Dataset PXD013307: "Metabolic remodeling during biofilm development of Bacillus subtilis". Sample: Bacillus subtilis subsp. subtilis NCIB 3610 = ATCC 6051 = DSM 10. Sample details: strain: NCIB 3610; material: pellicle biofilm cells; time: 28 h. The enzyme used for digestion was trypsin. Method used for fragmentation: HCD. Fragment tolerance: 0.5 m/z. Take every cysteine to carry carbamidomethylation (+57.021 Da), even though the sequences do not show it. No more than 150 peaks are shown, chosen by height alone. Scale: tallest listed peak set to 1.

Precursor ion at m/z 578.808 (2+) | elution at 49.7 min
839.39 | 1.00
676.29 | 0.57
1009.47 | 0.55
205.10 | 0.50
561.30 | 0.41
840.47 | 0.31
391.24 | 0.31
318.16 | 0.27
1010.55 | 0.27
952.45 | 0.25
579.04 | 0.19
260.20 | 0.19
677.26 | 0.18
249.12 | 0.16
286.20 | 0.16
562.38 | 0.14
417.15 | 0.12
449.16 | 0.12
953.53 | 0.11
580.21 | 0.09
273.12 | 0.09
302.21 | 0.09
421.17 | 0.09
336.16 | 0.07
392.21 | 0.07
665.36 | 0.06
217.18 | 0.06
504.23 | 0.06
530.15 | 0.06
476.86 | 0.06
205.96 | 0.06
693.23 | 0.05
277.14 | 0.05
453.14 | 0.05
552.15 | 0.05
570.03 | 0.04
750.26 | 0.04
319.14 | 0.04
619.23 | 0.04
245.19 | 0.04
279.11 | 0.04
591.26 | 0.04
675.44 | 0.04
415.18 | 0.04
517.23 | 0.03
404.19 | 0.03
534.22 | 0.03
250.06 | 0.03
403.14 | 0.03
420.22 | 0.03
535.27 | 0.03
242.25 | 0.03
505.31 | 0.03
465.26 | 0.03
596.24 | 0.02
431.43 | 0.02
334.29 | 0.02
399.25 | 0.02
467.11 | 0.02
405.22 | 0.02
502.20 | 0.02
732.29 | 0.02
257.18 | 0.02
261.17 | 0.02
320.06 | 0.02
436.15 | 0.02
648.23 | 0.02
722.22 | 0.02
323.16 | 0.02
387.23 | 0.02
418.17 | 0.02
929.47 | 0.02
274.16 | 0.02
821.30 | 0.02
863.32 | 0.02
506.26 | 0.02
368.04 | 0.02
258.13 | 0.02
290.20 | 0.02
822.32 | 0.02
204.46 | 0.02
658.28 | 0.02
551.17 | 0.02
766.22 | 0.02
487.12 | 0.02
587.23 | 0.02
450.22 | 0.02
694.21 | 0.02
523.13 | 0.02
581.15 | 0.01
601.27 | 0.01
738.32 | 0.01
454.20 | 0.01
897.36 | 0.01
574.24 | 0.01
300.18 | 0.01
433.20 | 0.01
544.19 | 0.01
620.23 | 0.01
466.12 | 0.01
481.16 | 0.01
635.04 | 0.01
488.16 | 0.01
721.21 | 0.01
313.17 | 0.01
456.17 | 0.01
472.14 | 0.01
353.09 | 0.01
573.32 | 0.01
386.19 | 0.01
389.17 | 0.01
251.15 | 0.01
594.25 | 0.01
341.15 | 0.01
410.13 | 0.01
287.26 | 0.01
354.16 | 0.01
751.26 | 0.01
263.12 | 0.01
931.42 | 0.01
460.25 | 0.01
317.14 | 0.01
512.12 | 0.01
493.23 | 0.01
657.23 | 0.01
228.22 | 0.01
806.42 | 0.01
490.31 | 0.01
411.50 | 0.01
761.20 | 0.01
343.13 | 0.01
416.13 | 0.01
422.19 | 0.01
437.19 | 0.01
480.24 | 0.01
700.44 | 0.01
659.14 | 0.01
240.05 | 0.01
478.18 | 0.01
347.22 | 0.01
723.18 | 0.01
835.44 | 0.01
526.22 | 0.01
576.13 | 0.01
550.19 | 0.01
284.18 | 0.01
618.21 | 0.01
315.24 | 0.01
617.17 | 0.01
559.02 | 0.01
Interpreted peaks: y2 +IK at 260.20, y3 +M at 391.24, y4 +I at 504.23, y5 +G at 561.30, y6 +D at 676.29, y7 +Y at 839.39, y7(2+) at 420.22, y8 +L at 952.45, y9 +G at 1009.47, b2 +FG at 205.10, b3 +L at 318.16, b5 +YD at 596.24, y2-18 at 242.25, a4 at 453.14, y3 isotope at 392.21, y5 isotope at 562.38, y6 isotope at 677.26, y7 isotope at 840.47, y8 isotope at 953.53
Likeliest peptide: FGLYDGIMIK
Probability: 99%
Alternatives: -
PTMs: none; Calculated monoisotopic mass: 1155.5998 Da; Bond coverage: 8 of 9; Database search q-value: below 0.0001; Protein: Probable nicotinate-nucleotide pyrophosphorylase [carboxylating] (nadC, P39666); Protein's organism: Bacillus subtilis; Observed mass: 1155.601 Da